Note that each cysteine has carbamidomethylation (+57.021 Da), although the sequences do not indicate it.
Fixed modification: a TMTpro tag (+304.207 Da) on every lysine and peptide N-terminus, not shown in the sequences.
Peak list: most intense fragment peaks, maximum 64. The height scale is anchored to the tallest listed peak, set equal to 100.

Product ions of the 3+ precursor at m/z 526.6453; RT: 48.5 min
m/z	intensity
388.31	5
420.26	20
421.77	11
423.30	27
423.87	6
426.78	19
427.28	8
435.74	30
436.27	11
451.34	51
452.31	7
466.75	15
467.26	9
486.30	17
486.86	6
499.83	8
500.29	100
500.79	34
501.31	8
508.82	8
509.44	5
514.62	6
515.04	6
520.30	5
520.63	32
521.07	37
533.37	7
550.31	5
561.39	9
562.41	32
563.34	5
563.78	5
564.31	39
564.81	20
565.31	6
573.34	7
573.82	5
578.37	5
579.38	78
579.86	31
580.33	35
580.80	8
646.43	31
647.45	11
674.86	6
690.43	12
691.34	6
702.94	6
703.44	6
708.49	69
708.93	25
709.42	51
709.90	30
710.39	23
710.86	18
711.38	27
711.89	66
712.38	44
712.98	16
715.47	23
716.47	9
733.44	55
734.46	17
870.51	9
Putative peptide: LVEHSEQK (0.55) or LVESHEQK (0.40)
The order of two neighbouring residues is in doubt.
Observed mass: 1576.914 Da
Ion assignments under the best match: 451.34 = y1+ +K, 579.38 = y2+ +Q, 708.49 = y3+ +E, 466.75 = y5++ +HS, 646.43 = b3+ +LVE, 870.51 = b5+ +HS, 435.74 = b5++, 500.29 = b6++ +E, 564.31 = b7++ +Q, 561.39 = y2-H2O+, 690.43 = y3-H2O+, 426.78 = b5-H2O++, 520.63 = precursor-H2O+++, 452.31 = y1+ M+1, 647.45 = b3+ M+1, 691.34 = y3-H2O+ M+1

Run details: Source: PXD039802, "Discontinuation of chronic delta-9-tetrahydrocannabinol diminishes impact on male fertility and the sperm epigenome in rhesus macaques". Sample: Macaca mulatta. Recorded for this sample: run type: fraction series; material: seminal fluid; mixed conditions: pre-THC, moderate THC, heavy THC and post-discontinuation samples plus pooled reference. Proteins were cut into peptides with trypsin. MS instrument: Orbitrap Fusion. Expect fragment mass errors of up to 0.5 m/z.